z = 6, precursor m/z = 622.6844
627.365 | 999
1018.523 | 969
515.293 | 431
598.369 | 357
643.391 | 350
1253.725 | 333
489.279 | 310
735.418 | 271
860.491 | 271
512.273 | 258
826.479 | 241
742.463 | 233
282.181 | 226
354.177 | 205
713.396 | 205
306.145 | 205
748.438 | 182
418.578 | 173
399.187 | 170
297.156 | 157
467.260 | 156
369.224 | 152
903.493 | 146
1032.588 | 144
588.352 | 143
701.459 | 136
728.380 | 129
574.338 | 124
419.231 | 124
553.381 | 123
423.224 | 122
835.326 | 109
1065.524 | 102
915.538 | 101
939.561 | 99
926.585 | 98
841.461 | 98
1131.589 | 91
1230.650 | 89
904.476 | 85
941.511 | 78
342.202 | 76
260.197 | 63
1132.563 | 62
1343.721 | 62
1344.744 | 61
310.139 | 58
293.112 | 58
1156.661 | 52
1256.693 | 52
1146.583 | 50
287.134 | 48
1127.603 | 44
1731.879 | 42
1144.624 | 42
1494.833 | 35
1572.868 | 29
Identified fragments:
y5: 515.293
y6: 643.391
y7: 742.463
y9: 926.585
y11: 1156.661
y12: 1253.725
y12(2+): 627.365
y12(3+): 418.578
y17(2+): 860.491
y34(3+): 1144.624
b12: 1230.650
b15: 1572.868
b3-18: 282.181
b5-18: 512.273
b19-17(2+): 941.511
int TQG: 287.134
int PQA: 297.156
int PQAG: 354.177
int PTEA: 399.187
int PQAGI: 467.260
Candidates:
1. ISVETISSLRGSITQGTPALPQAGIPTEALVKGPVSR - 90%
PTMs: none
Theoretical neutral mass: 3730.0629 Da
Error: -0.0 ppm
Explained intensity: 45%
Backbone bonds with an ion: 10 of 36
Protein's organism: Mus musculus
Stretches of unproven order: I1-V3, E4-S12, I13-Q15, G16-L20, P21-I25, T27-E28, A29-L30, G33-R37

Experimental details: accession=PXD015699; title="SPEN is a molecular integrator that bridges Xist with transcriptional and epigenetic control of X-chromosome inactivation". The specimen is from Mus musculus. Conditions of this sample: material: nuclear extract; extract: GFP-trap immunoprecipitate. Peptides were produced with trypsin as the protease. Run on Q Exactive HF-X, fragmented with HCD.